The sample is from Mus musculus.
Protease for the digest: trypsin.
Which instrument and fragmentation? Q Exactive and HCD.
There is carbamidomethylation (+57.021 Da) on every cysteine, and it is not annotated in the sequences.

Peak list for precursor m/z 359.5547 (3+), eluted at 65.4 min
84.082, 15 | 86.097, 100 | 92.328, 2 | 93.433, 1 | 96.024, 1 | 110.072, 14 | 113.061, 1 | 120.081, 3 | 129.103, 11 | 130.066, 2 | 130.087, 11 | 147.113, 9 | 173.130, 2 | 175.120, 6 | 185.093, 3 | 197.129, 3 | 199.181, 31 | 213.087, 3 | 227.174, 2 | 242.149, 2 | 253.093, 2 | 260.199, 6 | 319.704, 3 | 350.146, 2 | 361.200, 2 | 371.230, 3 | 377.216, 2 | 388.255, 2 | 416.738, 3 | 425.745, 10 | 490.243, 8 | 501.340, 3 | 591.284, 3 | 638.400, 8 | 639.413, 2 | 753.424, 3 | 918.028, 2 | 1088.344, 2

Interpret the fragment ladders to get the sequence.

The precursor ion at m/z 359.5547 carries charge 3+, so its neutral mass is 1075.642 Da.

y ladder, starting at 19.018 for water plus a proton, read from the C-terminus:
y1 147.113: +128.095 = K
y2 260.199: +113.086 = L/I
y3 388.255: +128.056 = Q
y4 501.340: +113.085 = L/I
y5 638.400: +137.060 = H
y6 753.424: +115.024 = D
Subtract the last y ion from the whole peptide (MH+): 323.23 = a gap that this step does not resolve

These singly charged ions give only part of the sequence: [323.23]DHLQLK. Each L may be isoleucine.

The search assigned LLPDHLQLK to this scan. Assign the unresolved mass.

323.23 = LLP (calculated 323.221)
Peptide mass: 1075.639 Da (calculated).

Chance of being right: 0.99
Ion assignments: 147.11 (y1+), 260.20 (y2+), 388.26 (y3+), 501.34 (y4+), 638.40 (y5+), 319.70 (y5++), 753.42 (y6+), 377.22 (y6++), 425.75 (y7++), 227.17 (b2+), 129.10 (y1-H2O+), 130.09 (y1-NH3+), 371.23 (y3-NH3+), 416.74 (y7-H2O++), 199.18 (a2+), 185.09 (int PD-CO), 213.09 (int PD), 242.15 (int LQ), 253.09 (int DH), 350.15 (int PDH), 84.08 (immonium K-NH3), 86.10 (immonium L/I), 110.07 (immonium H)